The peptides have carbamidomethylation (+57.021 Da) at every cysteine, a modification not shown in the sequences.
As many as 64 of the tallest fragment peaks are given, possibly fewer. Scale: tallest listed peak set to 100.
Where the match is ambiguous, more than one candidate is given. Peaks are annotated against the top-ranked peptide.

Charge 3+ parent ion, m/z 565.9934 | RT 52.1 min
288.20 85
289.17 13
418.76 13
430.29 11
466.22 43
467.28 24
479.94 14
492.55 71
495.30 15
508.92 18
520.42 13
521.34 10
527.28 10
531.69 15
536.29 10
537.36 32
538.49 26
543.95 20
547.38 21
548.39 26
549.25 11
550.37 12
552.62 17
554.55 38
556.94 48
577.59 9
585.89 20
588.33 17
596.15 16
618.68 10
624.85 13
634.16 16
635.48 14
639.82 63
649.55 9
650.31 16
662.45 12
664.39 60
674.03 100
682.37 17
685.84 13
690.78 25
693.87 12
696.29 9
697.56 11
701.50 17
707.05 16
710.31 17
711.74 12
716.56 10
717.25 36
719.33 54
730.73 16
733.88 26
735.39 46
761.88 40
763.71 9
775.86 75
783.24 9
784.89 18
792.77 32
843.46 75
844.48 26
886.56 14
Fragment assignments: {"y4": 430.29, "y7++": 418.76, "b5": 527.28, "b9++": 508.92, "b10++": 577.59, "b11++": 634.16, "b13++": 719.33, "b14++": 775.86, "y6-H2O": 662.45}
Matches: {"AIRGEAFDRHLLGLK": "98%"}
Modifications: none; Chemical formula: C76H126N24O20; Precursor mass error: +0.2 ppm; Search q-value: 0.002; Protein: Carnitine O-acetyltransferase (Crat, P47934); Position in protein: 510-524; Species: Mus musculus

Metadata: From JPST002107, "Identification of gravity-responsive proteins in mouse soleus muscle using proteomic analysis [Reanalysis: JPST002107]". The specimen is from Mus musculus. Recorded for this sample: strain: C57BL/6J; material: soleus muscle; treatment: hypergravity. The enzyme used for digestion was trypsin. Mass spectrometer: LTQ Orbitrap Elite. The fragment scans are low resolution (about ±0.5 m/z).